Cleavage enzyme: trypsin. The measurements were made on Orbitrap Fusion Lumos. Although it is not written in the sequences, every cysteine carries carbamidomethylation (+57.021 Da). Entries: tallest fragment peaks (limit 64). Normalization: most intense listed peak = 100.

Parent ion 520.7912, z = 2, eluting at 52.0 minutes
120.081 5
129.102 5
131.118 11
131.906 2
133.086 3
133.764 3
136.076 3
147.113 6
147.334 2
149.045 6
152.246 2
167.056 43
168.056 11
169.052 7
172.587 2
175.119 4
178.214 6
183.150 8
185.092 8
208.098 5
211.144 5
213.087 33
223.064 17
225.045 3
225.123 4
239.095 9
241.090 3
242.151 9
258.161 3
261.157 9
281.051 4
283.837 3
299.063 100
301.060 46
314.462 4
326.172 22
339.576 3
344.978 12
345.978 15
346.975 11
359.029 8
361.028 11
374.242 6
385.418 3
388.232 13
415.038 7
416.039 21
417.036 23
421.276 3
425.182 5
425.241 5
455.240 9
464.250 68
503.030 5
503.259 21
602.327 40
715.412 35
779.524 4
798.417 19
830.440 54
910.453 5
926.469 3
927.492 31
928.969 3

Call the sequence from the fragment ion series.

The precursor m/z of 520.7912 at charge 2+ translates to a neutral mass of 1039.568 Da.

y series, C-terminal residue first, counted from water plus a proton (19.018):
y1 175.119: +156.101 = R
y3 388.232: +213.113 = perhaps G + R, or N + V (order unknown)
y4 503.259: +115.027 = D
y5 602.327: +99.068 = V
y6 715.412: +113.085 = L/I
y7 830.440: +115.028 = D
y8 927.492: +97.052 = P
Final y -> MH+: 113.08 = L/I

The b ions, taken from the N-terminus, build up from a proton (1.007):
b2 211.144: +210.137 = perhaps L/I + P (order unknown)
b3 326.172: +115.028 = D

These steps get as far as LPDLVD{213.113}R, leaving the gaps open. I and L are not distinguished.

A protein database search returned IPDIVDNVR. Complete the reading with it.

Gap 213.113 -> NV (213.111)
Total: 1039.566 Da calculated, 1039.568 Da from the precursor.

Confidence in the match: 99%
Peak assignments:
ion	m/z
y8 2+	464.25
y7	830.44
y5	602.33
y6	715.41
y8	927.49
b3	326.17
y4	503.26
y3	388.23
y8-H2O 2+	455.24
a2	183.15
internal PDIV	425.24
b2	211.14
y1	175.12